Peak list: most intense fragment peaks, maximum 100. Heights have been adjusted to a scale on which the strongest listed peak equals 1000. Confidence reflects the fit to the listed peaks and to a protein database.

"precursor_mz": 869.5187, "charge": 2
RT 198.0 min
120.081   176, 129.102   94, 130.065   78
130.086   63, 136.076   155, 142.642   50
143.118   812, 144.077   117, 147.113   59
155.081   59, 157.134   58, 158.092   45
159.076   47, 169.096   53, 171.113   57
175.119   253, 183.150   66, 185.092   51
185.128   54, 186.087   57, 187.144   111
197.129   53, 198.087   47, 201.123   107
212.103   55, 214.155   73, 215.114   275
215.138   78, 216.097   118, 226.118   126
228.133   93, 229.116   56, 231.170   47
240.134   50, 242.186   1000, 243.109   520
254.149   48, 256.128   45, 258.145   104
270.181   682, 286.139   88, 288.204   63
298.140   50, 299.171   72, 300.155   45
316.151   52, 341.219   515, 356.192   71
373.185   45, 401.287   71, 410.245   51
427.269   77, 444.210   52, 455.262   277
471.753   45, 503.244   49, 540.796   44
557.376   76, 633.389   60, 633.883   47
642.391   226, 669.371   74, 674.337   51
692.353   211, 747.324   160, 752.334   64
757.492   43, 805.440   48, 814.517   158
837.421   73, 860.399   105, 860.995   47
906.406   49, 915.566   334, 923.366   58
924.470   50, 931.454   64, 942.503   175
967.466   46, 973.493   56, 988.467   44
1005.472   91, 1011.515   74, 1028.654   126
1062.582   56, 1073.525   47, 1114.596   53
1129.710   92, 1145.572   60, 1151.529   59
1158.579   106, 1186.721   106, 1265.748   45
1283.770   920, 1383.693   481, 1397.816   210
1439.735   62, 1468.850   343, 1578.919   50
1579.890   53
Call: (cam)-IVANPGTITGSIGVILR
Est. probability: 90%
Other candidates: none
Theoretical neutral mass: 1737.0149 Da | Error: +4.6 ppm | Cleavages seen: 14 of 16 | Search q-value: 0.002 | Measured neutral mass: 1737.023 Da
Fragment matches: {"a1": 143.118, "int. PG": 155.081, "y1-NH3": 158.092, "int. GT": 159.076, "b1": 171.113, "y1": 175.119, "int. AN": 186.087, "int. TI-CO": 187.144, "int. TI-H2O": 197.129, "int. SI": 201.123, "int. NP": 212.103, "int. TI": 215.138, "int. GSI-H2O": 240.134, "a2": 242.186, "int. PGT": 256.128, "int. GSI": 258.145, "b2": 270.181, "y2": 288.204, "b3": 341.219, "y3": 401.287, "a4": 427.269, "b4": 455.262, "y5": 557.376, "y13-H2O^2": 633.389, "y13-NH3^2": 633.883, "y13^2": 642.391, "y7": 757.492, "y8": 814.517, "precursor-NH3^2": 860.995, "y9": 915.566, "y10": 1028.654, "y11": 1129.710, "y12": 1186.721, "y13-H2O": 1265.748, "y13": 1283.770, "y14": 1397.816, "y15": 1468.850}

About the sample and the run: Protease for the digest: trypsin. How were the spectra acquired? On Q Exactive, using HCD.